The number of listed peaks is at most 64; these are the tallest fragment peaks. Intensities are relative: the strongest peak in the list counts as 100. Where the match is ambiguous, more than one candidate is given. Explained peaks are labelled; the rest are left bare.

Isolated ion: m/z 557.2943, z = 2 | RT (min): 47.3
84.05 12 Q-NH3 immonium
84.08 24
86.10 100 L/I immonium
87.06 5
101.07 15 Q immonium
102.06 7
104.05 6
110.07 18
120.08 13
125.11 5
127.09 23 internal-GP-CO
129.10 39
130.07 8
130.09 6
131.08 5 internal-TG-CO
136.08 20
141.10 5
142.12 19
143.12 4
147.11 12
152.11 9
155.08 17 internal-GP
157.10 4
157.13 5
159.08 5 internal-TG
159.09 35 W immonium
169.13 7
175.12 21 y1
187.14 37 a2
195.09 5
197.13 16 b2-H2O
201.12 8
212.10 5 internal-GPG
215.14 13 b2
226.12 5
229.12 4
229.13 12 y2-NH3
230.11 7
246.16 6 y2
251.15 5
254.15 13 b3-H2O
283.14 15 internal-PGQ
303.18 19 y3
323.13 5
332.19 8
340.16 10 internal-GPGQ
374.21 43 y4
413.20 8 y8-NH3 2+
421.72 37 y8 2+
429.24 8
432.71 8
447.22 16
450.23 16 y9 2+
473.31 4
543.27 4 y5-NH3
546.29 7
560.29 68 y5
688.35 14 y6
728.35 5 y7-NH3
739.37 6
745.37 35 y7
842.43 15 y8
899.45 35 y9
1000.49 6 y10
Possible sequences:
  LTGPGQWAGAR	high
Modified residues: none
Formula: C49H76N16O14
Theoretical neutral mass: 1112.5727 Da
Precursor mass error: +1.2 ppm
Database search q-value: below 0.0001
Precursor neutral mass: 1112.574 Da

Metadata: Derived from Dicentrarchus labrax. Experimental condition: material: liver; time: 85 days of feeding. The protease used was trypsin. The spectra were recorded on Q Exactive.